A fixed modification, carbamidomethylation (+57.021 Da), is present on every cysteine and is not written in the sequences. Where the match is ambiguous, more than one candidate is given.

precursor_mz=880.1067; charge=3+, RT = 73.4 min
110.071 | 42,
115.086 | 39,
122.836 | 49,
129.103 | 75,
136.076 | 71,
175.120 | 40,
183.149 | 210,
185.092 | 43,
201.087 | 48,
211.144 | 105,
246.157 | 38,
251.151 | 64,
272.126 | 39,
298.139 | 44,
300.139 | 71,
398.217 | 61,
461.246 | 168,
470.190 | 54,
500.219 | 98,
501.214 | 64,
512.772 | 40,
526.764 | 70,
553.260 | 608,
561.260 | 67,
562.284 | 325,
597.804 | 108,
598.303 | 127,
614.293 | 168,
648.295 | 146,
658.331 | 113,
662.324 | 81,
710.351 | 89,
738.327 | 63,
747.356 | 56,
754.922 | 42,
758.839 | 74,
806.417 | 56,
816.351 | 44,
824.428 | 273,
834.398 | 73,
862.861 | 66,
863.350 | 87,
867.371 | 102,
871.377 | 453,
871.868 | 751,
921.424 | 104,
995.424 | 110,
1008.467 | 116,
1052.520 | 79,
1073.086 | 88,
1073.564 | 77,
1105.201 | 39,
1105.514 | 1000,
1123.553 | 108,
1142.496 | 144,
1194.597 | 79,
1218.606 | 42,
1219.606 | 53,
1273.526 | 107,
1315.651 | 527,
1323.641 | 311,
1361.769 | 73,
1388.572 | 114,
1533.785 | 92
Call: EAYHLPLPMAAEPLPSSSVSGEEAR (fairly confident)
PTMs: none
Chemical formula: C115H180N30O39S
Calculated mass: 2637.2745 Da
Precursor mass error: +9.0 ppm
Backbone bonds with an ion: 19 of 24
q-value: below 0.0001
Observed mass: 2637.298 Da
Order not shown by the fragments: E1-A2, Y3-H4, P6-L7, G21-E23
Peak labels: immonium H = 110.071; immonium Y = 136.076; y1 = 175.120; int(LP-CO) = 183.149; int(PS) = 185.092; b2 = 201.087; int(LP) = 211.144; y2 = 246.157; int(HL) = 251.151; y5-H2O^2 = 272.126; int(AEP) = 298.139; int(PMA) = 300.139; b8^2 = 461.246; int(PMAAE) = 500.219; b4 = 501.214; b9^2 = 526.764; y11^2 = 553.260; y5 = 561.260; b10^2 = 562.284; b11^2 = 597.804; b11^2 M+1 = 598.303; b5 = 614.293; y6 = 648.295; y13^2 = 658.331; b12^2 = 662.324; y7 = 747.356; b7-H2O = 806.417; b7 = 824.428; y8 = 834.398; y9 = 921.424; y10 = 1008.467; b9 = 1052.520; y11 = 1105.514; b10 = 1123.553; b11 = 1194.597; y12 = 1218.606; y23^2 = 1219.606; y13 = 1315.651; b12 = 1323.641; b14 = 1533.785

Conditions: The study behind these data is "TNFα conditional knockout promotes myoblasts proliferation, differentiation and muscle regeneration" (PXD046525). Biological source: Mus musculus. The study asks how loss of TNFα in muscle affects myoblast differentiation and which proteins in the TNFα pathway change. Primary myoblasts from floxed control and TNFα conditional knockout mice were differentiated for 2 days, and their nuclear and cytoplasmic proteins were profiled separately. Digestion was done with trypsin. The instrument in this experiment was Orbitrap Exploris 480; ions were fragmented by HCD.